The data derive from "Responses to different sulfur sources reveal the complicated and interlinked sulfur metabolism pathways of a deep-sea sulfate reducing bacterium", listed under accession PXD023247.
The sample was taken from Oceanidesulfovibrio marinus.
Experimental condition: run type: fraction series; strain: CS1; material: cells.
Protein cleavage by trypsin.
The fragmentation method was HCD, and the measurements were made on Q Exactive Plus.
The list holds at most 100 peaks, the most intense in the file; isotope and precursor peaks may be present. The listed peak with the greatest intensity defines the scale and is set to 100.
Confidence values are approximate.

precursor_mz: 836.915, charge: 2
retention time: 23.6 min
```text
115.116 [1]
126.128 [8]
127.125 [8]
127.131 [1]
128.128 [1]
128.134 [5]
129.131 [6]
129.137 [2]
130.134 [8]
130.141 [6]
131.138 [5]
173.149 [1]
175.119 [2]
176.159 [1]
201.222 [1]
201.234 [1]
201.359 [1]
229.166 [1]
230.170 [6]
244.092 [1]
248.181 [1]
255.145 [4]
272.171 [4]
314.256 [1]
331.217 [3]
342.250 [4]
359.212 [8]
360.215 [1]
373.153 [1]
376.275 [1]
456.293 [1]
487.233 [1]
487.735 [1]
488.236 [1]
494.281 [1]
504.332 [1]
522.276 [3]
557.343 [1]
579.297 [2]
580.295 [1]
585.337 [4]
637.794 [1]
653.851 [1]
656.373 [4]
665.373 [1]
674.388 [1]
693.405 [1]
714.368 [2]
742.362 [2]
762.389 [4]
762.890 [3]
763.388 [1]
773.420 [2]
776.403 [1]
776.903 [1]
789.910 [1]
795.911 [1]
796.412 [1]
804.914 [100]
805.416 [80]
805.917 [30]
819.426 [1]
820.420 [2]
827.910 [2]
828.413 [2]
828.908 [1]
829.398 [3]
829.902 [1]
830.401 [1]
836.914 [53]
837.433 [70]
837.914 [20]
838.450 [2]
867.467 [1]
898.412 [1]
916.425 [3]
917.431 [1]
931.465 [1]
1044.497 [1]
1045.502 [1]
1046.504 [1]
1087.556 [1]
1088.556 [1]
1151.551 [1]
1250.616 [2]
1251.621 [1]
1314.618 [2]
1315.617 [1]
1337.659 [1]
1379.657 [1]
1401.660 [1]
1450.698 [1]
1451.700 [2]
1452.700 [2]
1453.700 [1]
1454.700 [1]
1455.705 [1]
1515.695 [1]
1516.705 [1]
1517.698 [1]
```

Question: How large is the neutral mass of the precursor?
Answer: The m/z less the proton mass (1.00728), all multiplied by 2, is 1671.815 Da.

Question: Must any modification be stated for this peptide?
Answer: Yes, this peptide has a TMT 6/10/11-plex tag on the N-terminus and oxidation on M8.

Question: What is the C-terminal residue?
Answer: It is arginine (R).

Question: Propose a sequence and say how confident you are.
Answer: [TMT6plex]-EYGYSSPM[Oxidation]QIPR (prob. 0.99)

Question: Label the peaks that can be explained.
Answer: 126.128 tag reporter, 127.125 tag reporter, 127.131 tag reporter, 128.128 tag reporter, 128.134 tag reporter, 129.131 tag reporter, 129.137 tag reporter, 130.134 tag reporter, 130.141 tag reporter, 131.138 tag reporter, 175.119 y1+, 230.170 intact tag, 255.145 y2-NH3+, 272.171 y2+, 331.217 a1+, 359.212 b1+, 360.215 b1+ M+1, 373.153 int PM[Oxidation]Q, 494.281 a2+, 522.276 b2+, 579.297 b3+, 580.295 b3+ M+1, 693.405 y6-CH4SO+, 714.368 a4+, 742.362 b4+, 804.914 precursor-CH4SO++, 805.416 precursor-CH4SO++ M+1, 805.917 precursor-CH4SO++ M+2, 827.910 precursor-H2O++, 828.413 precursor-H2O++ M+1, 828.908 precursor-H2O++ M+2, 829.398 b5+, 830.401 b5+ M+1, 836.914 precursor++, 867.467 y8-CH4SO+, 898.412 b6-H2O+, 916.425 b6+, 917.431 b6+ M+1, 931.465 y8+, 1087.556 y10-CH4SO+, 1088.556 y10-CH4SO+ M+1, 1151.551 y10+, 1250.616 y11-CH4SO+, 1251.621 y11-CH4SO+ M+1, 1314.618 y11+, 1315.617 y11+ M+1, 1337.659 b10-CH4SO+, 1401.660 b10+

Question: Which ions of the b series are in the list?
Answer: b1, b2, b3, b4, b5, b6 and b10.

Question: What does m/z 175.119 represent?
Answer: m/z 175.119: y1+, the last residue (R), charge 1+.

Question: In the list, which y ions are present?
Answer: y1, y2, y8, y10 and y11.

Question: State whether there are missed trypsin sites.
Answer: No, none.